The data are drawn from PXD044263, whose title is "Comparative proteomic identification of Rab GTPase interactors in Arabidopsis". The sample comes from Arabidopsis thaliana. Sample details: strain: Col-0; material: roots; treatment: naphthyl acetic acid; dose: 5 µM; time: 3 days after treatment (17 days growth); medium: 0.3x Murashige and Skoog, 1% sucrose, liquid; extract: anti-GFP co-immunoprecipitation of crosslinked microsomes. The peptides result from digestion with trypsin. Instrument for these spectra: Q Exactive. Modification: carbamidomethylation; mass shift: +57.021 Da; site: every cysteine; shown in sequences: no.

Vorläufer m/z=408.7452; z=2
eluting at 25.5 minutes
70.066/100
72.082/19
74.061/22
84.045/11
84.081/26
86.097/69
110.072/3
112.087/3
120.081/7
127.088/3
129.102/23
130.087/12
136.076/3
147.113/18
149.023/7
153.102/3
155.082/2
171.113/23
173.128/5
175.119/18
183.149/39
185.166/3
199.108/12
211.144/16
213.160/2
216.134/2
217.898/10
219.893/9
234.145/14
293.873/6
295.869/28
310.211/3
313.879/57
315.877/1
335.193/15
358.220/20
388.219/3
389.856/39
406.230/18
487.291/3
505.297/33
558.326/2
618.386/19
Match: TPIVATSK - 0.99
Modifications: none
Formula: C36H65N9O12
Error: +0.7 ppm
Intensity explained: 70%
Backbone bonds with an ion: 7 of 7
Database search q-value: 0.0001
Neutral mass: 815.476 Da
Residues the ladder does not order: none
Ions assigned:
70.066 → imm P
72.082 → imm V
74.061 → a1
84.081 → imm K-NH3
86.097 → imm L/I
129.102 → y1-H2O
130.087 → y1-NH3
147.113 → y1
171.113 → a2
183.149 → internal PI-CO
185.166 → internal IV-CO
199.108 → b2
211.144 → internal PI
213.160 → internal IV
216.134 → y2-H2O
234.145 → y2
310.211 → internal PIV
335.193 → y3
358.220 → y7++
388.219 → y4-H2O
406.230 → y4
487.291 → y5-H2O
505.297 → y5
618.386 → y6